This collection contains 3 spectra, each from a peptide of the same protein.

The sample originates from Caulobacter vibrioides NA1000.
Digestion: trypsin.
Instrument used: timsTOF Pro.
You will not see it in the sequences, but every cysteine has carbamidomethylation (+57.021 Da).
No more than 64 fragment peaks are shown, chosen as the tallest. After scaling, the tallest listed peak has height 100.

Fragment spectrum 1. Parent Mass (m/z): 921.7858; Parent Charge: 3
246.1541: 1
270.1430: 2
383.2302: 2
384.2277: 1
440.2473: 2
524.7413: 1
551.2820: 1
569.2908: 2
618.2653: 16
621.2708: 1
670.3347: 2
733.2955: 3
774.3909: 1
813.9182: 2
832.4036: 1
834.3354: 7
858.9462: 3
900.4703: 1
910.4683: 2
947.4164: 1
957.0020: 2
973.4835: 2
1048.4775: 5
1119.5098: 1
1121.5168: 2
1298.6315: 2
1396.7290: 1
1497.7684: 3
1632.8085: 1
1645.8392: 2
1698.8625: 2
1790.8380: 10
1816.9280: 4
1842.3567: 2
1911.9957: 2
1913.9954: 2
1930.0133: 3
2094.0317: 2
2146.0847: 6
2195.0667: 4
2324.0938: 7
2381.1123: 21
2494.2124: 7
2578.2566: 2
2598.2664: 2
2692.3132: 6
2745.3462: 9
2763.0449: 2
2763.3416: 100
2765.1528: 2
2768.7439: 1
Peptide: APTLGETFRPPTQTFATITDPCDAR
ID confidence: 99%
Identified fragments: parent = 2763.3416, y21 = 2381.1123, y5 = 618.2653, y16 = 1790.8380, y20 = 2324.0938, y22 = 2494.2124, y7 = 834.3354, b20 = 2146.0847, y24 = 2692.3132, y9 = 1048.4775, y19 = 2195.0667, b17 = 1816.9280, y6 = 733.2955, b18 = 1930.0133, b14 = 1497.7684, y23-NH3 = 2578.2566, b18-H2O = 1911.9957, b4 = 383.2302, b18-NH3 2+ = 957.0020, y18 = 2094.0317, b5 = 440.2473, b6 = 569.2908, b15-H2O 2+ = 813.9182, b16-NH3 = 1698.8625, b3 = 270.1430, b7 = 670.3347, y10 = 1119.5098, b13 = 1396.7290, y2 = 246.1541, y8 = 947.4164, b6-H2O = 551.2820, y9 2+ = 524.7413

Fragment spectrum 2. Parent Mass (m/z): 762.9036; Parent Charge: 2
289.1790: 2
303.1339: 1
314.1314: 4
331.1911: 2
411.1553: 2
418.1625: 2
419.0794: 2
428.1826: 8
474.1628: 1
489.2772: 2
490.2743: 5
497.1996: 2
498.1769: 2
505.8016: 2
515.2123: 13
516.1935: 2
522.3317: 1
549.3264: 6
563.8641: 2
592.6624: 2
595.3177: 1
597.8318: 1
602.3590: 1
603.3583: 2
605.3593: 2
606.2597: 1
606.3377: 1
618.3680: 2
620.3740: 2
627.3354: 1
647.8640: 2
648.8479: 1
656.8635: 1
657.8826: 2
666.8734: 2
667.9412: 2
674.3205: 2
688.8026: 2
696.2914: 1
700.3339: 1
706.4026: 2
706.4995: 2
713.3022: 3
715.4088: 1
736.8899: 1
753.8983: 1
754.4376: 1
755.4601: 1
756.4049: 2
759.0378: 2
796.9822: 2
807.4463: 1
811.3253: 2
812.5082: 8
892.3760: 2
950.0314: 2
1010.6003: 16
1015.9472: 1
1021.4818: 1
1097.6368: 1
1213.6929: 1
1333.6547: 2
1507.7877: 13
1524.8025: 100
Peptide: DPTNSPTPLIQVSR
ID confidence: 99%
Identified fragments: parent = 1524.8025, y9 = 1010.6003, b5 = 515.2123, y7 = 812.5082, b4 = 428.1826, y10 2+ = 549.3264, b3 = 314.1314, b7 = 713.3022, y9 2+ = 505.8016, b5-H2O = 497.1996, y4 = 489.2772, b5-NH3 = 498.1769, b4-NH3 = 411.1553, b13-NH3 = 1333.6547, y12-H2O 2+ = 647.8640, y12 2+ = 656.8635, b7-NH3 = 696.2914, y11-NH3 2+ = 597.8318, y5 = 602.3590, int PTPLI = 522.3317, y10 = 1097.6368, parent-H2O 2+ = 753.8983, y11 2+ = 606.3377

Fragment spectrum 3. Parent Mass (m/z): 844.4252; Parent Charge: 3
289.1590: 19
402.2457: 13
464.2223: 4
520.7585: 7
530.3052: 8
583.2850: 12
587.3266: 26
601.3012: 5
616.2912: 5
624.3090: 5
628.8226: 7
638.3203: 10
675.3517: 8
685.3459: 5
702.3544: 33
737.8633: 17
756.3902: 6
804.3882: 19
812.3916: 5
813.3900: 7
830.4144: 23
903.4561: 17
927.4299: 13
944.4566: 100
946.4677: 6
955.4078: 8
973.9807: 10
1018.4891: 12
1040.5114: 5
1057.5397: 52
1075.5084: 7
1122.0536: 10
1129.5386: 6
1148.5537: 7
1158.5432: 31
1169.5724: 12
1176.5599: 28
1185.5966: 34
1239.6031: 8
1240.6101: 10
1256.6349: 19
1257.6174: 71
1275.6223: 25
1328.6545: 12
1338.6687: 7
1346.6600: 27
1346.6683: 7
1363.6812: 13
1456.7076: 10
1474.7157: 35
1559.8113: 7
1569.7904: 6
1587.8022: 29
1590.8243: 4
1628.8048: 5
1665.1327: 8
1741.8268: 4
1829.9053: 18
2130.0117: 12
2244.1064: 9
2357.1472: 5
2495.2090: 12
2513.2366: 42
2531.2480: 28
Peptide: KNFDGLEVDGTVAQINQDGQLNR
ID confidence: 99%
Identified fragments: y8 = 944.4566, b12-H2O = 1257.6174, y9 = 1057.5397, b14 = 1474.7157, y10 = 1185.5966, y6 = 702.3544, b11-H2O = 1158.5432, b15 = 1587.8022, b11 = 1176.5599, parent = 2531.2480, b13 = 1346.6600, y5 = 587.3266, b12 = 1275.6223, y7 = 830.4144, b7 = 804.3882, y2 = 289.1590, y11 = 1256.6349, b17 = 1829.9053, b14 2+ = 737.8633, b8 = 903.4561, y3 = 402.2457, y8-NH3 = 927.4299, b9 = 1018.4891, b20 = 2130.0117, b13-H2O = 1328.6545, b21 2+ = 1122.0536, b12 2+ = 638.3203, b14-H2O = 1456.7076, y11-NH3 M+1 = 1240.6101, b6 = 675.3517, y4 = 530.3052, y11-NH3 = 1239.6031, y9-NH3 2+ = 520.7585, y11 2+ = 628.8226, b10 = 1075.5084, y12-NH3 = 1338.6687, y7-NH3 = 813.3900, a15 = 1559.8113, a11 = 1148.5537, b15-H2O = 1569.7904, y15 = 1628.8048, b22 = 2357.1472, y9-NH3 = 1040.5114, y8-NH3 2+ = 464.2223

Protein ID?
TonB-dependent outer membrane receptor ChvT (chvT, A0A0H3CCA6).

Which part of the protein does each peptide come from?
DPTNSPTPLIQVSR (54-67), KNFDGLEVDGTVAQINQDGQLNR (178-200), APTLGETFRPPTQTFATITDPCDAR (757-781).

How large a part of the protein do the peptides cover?
The covered part amounts to 62 of 1093 residues (6%).